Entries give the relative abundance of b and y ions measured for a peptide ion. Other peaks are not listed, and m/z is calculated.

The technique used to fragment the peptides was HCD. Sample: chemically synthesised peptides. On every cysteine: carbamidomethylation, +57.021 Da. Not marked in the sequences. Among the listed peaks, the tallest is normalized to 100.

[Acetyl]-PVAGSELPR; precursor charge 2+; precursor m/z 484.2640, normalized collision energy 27
729.389[100] "y(7)"
658.352[94] "y(6)"
239.139[82] "b(2)"
310.176[28] "b(3)"
828.457[22] "y(8)"
175.119[21] "y(1)"
601.330[18] "y(5)"
272.172[15] "y(2)"
367.198[12] "b(4)"
514.298[9] "y(4)"
385.256[7] "y(3)"

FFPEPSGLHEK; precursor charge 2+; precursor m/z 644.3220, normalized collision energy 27
497.254[100] "y(9)²⁺"
767.405[62] "y(7)"
993.500[48] "y(9)"
295.144[13] "b(2)"
384.206[11] "y(7)²⁺"
570.788[8] "y(10)²⁺"
896.447[4] "y(8)"
413.214[2] "y(3)"
147.113[1] "y(1)"
448.727[1] "y(8)²⁺"
521.239[1] "b(4)"
583.320[1] "y(5)"
670.352[1] "y(6)"

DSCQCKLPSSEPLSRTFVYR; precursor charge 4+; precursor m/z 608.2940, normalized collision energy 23
769.902[100] "y(13)²⁺"
513.604[46] "y(13)³⁺"
569.822[27] "y(9)²⁺"
721.375[21] "y(12)²⁺"
677.859[15] "y(11)²⁺"
743.370[14] "y(18)³⁺"
892.365[13] "b(7)"
779.281[12] "b(6)"
390.144[10] "b(6)²⁺"
647.340[8] "y(16)³⁺"
446.686[7] "b(7)²⁺"
651.186[7] "b(5)"
380.217[5] "y(9)³⁺"
690.026[5] "y(17)³⁺"
203.066[4] "b(2)"
634.343[4] "y(10)²⁺"
551.298[3] "y(14)³⁺"
363.097[2] "b(3)"
491.155[2] "b(4)"
495.213[2] "b(8)²⁺"
538.729[2] "b(9)²⁺"
593.997[2] "y(15)³⁺"
826.444[2] "y(14)²⁺"
175.119[1] "y(1)"
685.367[1] "y(5)"

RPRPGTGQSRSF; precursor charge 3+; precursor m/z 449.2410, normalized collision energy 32
595.307[100] "y(11)²⁺"
681.331[29] "y(6)"
936.453[26] "y(9)"
496.251[23] "y(4)"
547.302[21] "b(10)²⁺"
166.086[20] "y(1)"
253.118[16] "y(2)"
469.252[15] "b(9)²⁺"
254.161[14] "b(2)"
624.310[14] "y(5)"
425.736[12] "b(8)²⁺"
205.635[11] "b(3)²⁺"
782.379[8] "y(7)"
839.401[7] "y(8)"
468.730[6] "y(9)²⁺"
361.706[5] "b(7)²⁺"
409.219[3] "y(3)"
410.262[3] "b(3)"
546.781[3] "y(10)²⁺"
333.196[2] "b(6)²⁺"